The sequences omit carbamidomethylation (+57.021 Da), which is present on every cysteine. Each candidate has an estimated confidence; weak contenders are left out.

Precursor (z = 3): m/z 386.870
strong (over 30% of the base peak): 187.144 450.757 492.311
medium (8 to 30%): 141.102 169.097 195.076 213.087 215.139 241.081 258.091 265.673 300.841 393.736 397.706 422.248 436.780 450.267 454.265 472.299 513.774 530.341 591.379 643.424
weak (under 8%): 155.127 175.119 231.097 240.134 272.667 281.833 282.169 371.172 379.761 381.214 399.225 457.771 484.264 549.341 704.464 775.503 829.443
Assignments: y1 (175.119), a2 (231.097), b2-H2O (241.081), y3^2+ (265.673), y6^3+ (300.841), int PCL (371.172), y6^2+ (450.757), y3 (530.341), y4 (643.424)
Rank 1: EEPCLLK[+114.0429]R - almost certain, 98%
Modified residues: a diglycine remnant of ubiquitin on K7
Chemical formula: C48H83N15O16S
Theoretical neutral mass: 1157.5863 Da
Matched intensity: 33%
Backbone bonds with an ion: 4 of 7
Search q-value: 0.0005
Precursor neutral mass: 1157.588 Da
Residues the ladder does not order: P3-C4, L6-K7

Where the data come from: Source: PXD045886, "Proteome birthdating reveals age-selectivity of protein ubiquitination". Derived from Homo sapiens. Sample details: treatment: vehicle (DMSO). Digestion protease: trypsin. Spectra from Orbitrap Fusion Lumos, fragmentation method HCD.